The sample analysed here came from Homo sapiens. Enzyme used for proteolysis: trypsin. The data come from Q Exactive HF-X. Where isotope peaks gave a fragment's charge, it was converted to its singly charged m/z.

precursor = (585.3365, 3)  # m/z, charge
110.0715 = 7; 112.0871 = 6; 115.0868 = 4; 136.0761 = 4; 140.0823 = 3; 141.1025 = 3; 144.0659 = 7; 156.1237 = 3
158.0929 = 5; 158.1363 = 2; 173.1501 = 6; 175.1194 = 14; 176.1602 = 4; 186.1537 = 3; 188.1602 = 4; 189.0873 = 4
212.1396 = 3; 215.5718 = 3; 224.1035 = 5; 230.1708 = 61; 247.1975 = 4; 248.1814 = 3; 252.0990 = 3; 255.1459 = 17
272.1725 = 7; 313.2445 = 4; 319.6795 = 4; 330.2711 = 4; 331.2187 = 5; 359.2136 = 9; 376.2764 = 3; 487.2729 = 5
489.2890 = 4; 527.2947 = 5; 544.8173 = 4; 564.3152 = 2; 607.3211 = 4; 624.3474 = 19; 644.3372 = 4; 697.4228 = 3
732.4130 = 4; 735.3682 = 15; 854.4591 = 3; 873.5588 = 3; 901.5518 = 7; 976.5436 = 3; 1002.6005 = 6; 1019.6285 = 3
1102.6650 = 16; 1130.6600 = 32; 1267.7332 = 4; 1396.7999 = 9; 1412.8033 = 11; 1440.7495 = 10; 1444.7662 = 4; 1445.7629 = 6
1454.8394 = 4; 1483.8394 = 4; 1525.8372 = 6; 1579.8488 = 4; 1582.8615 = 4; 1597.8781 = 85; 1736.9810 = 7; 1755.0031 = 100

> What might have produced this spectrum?
#1 [TMT6plex]-EQGK[TMT6plex]TQPPSAPR | confident, 99%

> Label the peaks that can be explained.
Imm-R-NH3 112.0871, y1-NH3 158.0929, y1 175.1194, intact tag 230.1708, y2-NH3 255.1459, y2 272.1725, a1 331.2187, b1 359.2136, b2 487.2729, y5 527.2947, y6-NH3 607.3211, y6 624.3474, a4 873.5588, b4 901.5518, b5 1002.6005, a6 1102.6650, b6 1130.6600, y10 1267.7332

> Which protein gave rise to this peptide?
Microtubule-associated serine/threonine-protein kinase 2 (MAST2, Q6P0Q8), residues 1701 to 1712.

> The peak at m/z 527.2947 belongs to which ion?
The m/z 527.2947 peak is y5, meaning the last 5 residues (PSAPR), charge 1+.

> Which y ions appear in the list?
y1, y2, y5, y6 and y10.

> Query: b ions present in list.
b1, b2, b4, b5 and b6.